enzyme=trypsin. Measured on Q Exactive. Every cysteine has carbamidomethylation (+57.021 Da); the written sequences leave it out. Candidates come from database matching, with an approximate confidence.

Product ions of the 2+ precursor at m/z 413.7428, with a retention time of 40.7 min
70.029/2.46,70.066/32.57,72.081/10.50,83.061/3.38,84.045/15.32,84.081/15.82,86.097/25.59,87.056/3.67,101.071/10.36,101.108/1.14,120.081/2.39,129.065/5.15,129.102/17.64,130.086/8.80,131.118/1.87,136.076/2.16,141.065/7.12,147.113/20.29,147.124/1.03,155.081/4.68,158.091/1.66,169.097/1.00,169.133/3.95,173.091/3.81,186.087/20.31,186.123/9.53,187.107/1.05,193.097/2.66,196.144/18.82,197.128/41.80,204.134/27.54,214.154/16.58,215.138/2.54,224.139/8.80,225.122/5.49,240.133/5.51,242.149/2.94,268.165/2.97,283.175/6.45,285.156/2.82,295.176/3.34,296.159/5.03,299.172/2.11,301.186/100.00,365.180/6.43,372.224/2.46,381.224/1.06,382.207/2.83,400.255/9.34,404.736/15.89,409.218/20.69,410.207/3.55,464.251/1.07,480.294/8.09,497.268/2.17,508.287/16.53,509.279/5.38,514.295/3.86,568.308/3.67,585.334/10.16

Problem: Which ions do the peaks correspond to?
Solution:
imm P 70.066
imm V 72.081
imm Q-17 84.045
imm K-17 84.081
imm L/I 86.097
imm N 87.056
a1 101.071
imm K 101.108
y1-18 129.102
y1-17 130.086
y1 147.113
internal PG 155.081
internal AN-28 158.091
internal VP-28 169.133
internal AN 186.087
y2-18 186.123
y2-17 187.107
internal VP 197.128
y2 204.134
a2 214.154
b2-18 224.139
b2-17 225.122
b2 242.149
y3-18 283.175
internal ANV 285.156
b3-18 295.176
b3-17 296.159
internal LAN 299.172
y3 301.186
internal ANVP 382.207
y4 400.255
p-18^2+ 404.736
b4-18 409.218
b4-17 410.207
y5-17 497.268
b5-18 508.287
y5 514.295
y6-17 568.308
y6 585.334

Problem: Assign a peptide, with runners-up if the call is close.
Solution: QLANVPGK [very strong, 99%]